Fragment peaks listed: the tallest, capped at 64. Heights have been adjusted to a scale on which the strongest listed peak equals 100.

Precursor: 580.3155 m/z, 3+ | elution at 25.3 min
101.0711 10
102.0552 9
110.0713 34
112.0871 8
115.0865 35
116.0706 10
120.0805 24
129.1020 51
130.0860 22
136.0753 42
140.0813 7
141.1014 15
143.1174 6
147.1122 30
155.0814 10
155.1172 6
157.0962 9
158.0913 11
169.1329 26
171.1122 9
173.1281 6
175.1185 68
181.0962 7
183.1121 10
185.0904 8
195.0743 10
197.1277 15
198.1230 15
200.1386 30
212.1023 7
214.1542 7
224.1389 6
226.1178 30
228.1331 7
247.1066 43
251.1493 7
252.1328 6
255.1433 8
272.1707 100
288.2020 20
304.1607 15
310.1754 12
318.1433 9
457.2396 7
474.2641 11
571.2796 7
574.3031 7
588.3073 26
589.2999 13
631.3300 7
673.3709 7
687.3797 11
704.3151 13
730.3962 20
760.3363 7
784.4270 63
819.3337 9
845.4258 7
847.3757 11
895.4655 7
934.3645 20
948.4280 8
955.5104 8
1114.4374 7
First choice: LHSH[Carbamidomethyl]VVPQPVNGEIR
Certainty: toss-up
Not ruled out: [Carbamidomethyl]-LHSHVVPQPVNGEIR (long shot)
Fragment annotation (top candidate):
101.0711	imm. Q
102.0552	imm. E
110.0713	imm. H
112.0871	imm. R-NH3
158.0913	y1-NH3
175.1185	y1
251.1493	b2
288.2020	y2
457.2396	y4-NH3
474.2641	y4
571.2796	y5-NH3
588.3073	y5
631.3300	b5
687.3797	y6
730.3962	b6
784.4270	y7
895.4655	y8-NH3
955.5104	b8

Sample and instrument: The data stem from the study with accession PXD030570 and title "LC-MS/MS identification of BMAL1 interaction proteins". The sample under study is from Homo sapiens. The peptides come from proteins digested with trypsin. Acquired on Q Exactive with HCD.